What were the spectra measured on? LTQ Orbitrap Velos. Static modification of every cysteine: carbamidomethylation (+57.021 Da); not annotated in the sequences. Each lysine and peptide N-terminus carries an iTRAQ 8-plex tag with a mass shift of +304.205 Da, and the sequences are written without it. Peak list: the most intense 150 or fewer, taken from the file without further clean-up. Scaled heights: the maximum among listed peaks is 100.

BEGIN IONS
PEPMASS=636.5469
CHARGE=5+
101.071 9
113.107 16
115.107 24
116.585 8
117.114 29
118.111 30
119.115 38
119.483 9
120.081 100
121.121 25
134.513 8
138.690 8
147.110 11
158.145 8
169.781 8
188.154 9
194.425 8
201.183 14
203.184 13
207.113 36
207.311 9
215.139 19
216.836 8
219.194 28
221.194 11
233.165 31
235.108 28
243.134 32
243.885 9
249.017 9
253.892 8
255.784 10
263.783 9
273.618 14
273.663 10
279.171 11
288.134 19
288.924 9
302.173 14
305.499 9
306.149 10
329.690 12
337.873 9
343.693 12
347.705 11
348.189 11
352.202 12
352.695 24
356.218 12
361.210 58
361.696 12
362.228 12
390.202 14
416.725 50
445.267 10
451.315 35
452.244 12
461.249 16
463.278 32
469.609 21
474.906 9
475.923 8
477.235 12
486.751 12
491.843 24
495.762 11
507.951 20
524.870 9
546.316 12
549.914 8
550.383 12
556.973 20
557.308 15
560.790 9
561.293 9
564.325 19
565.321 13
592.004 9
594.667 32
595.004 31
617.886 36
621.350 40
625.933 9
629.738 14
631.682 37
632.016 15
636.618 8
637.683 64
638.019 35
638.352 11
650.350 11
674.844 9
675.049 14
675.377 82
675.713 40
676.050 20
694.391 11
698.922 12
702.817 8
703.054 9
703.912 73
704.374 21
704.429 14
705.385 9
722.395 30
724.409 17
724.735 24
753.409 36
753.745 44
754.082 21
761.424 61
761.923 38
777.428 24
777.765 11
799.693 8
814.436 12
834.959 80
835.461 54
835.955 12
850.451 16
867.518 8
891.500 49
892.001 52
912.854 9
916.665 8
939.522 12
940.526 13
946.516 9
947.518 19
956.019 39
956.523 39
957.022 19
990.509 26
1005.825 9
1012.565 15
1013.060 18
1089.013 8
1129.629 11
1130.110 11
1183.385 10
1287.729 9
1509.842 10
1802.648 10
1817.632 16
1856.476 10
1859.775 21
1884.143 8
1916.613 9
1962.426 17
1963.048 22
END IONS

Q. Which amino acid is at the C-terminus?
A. Lysine, K.

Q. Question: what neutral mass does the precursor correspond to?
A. By the relation M = (m/z − 1.00728) × 5, M is 3177.698 Da.

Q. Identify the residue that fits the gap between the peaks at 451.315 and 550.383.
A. Observed 99.068, residue mass 99.068, matched to valine (V).

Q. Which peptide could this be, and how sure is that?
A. GTTGTQASFLELFDGDHDKVK (confidence 99%)

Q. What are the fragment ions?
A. 834.96 (y9++), 703.91 (y7++), 761.42 (y8++), 835.46 (y9++ isotope), 892.00 (y10++ isotope), 891.50 (y10++), 753.75 (y14+++ isotope), 621.35 (b4), 956.52 (y11++ isotope), 956.02 (y11++), 761.92 (y8++ isotope), 119.12 (tag reporter), 753.41 (y14+++), 617.89 (y5++), 207.11 (int. SF-CO), 451.32 (y1), 594.67 (y10+++), 243.13 (int. LE), 463.28 (b2), 595.00 (y10+++ isotope), 722.40 (b5), 118.11 (tag reporter), 117.11 (tag reporter), 235.11 (int. SF), 990.51 (b8-H2O), 121.12 (tag reporter), 115.11 (tag reporter), 491.84 (y3++), 469.61 (y7+++), 754.08 (y14+++ 2nd isotope), 507.95 (y8+++), 556.97 (y9+++), 957.02 (y11++ 2nd isotope), 215.14 (int. LE-CO), 564.33 (b3), 1013.06 (y12++ isotope), 113.11 (tag reporter), 850.45 (b6), 557.31 (y9+++ isotope), 1012.57 (y12++), 390.20 (int. FLE), 565.32 (b3 isotope), 546.32 (b3-H2O), 835.96 (y9++ 2nd isotope), 356.22 (int. LEL), 550.38 (y2), 362.23 (b1), 477.24 (int. SFLE), 348.19 (int. SFL), 694.39 (a5), 445.27 (b2-H2O), 101.07 (imm(Q))